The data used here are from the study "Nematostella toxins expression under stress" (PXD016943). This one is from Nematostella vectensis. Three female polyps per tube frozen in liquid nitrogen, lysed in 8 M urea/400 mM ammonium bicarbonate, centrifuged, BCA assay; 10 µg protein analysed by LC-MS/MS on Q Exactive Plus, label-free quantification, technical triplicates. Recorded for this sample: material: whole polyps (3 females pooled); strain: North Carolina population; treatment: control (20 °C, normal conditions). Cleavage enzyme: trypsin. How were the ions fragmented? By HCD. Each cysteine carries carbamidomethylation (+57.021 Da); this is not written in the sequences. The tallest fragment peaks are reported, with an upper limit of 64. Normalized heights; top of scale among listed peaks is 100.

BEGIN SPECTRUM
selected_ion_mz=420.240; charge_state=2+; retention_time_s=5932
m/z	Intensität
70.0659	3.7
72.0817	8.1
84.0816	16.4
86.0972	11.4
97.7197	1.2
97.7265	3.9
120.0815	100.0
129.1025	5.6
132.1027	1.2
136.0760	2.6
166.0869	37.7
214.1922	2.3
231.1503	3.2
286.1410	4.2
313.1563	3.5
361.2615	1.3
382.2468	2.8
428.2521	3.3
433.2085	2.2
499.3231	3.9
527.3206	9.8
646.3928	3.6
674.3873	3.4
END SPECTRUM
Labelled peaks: 120.0815 [imm. F]; 166.0869 [y1]; 84.0816 [imm. K-NH3]; 527.3206 [b5]; 72.0817 [imm. V]; 499.3231 [a5]; 646.3928 [a6]; 313.1563 [y2]; 674.3873 [b6]; 428.2521 [b4]
Candidates, best first:
* KAVEVFF - very likely, 85%
Modified residues: none
Elemental formula: C42H62N8O10
Calculated monoisotopic mass: 838.4589 Da
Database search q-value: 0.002
Source protein: Clathrin heavy chain (NEMVEDRAFT_v1g163153, A7RVC0)
Cleavage: one end was not made by the enzyme
Order taken from the database: K1-E4